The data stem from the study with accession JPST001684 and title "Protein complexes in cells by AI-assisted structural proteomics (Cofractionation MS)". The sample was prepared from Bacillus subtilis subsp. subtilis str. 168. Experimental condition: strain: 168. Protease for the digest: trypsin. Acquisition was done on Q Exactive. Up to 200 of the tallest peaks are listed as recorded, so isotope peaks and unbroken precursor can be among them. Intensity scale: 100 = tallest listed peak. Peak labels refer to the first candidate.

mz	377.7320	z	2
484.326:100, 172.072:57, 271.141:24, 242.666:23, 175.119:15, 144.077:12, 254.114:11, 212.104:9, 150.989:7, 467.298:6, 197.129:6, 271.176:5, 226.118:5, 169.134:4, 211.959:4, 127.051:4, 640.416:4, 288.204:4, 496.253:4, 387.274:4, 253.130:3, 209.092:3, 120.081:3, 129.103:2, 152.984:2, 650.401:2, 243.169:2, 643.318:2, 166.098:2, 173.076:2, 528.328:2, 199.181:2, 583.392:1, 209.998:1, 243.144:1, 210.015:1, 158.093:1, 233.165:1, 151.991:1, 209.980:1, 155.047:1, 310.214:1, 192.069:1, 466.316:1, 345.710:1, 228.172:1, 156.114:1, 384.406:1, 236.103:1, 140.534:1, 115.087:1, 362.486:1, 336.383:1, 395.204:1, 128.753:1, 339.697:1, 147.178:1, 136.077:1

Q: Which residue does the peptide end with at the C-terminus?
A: Arginine, written R.

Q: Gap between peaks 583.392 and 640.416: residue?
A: The observed gap, 57.024, agrees with the residue mass of glycine (G), 57.021.

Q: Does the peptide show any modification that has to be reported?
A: The answer is no.

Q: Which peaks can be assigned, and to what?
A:
* 175.119 = y1 +R
* 288.204 = y2 +L
* 387.274 = y3 +V
* 484.326 = y4 +P
* 242.666 = y4^2
* 583.392 = y5 +V
* 640.416 = y6 +G
* 172.072 = b2 +NG
* 271.141 = b3 +V
* 158.093 = y1-17
* 271.176 = y2-17
* 466.316 = y4-18
* 467.298 = y4-17
* 155.047 = b2-17
* 253.130 = b3-18
* 254.114 = b3-17
* 144.077 = a2
* 243.144 = a3
* 169.134 = int. VP-28
* 197.129 = int. VP
* 310.214 = int. PVL
* 173.076 = b2 iso1
* 243.169 = y4^2 iso1

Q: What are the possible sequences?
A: NGVPVLR [99%]

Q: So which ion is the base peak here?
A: m/z 484.326 is identified as y4, representing the last 4 residues (PVLR), charge 1+.

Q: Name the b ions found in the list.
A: b2 and b3.

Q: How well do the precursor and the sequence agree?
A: The calculated m/z comes out at 377.7321, for an error of -0.4 ppm.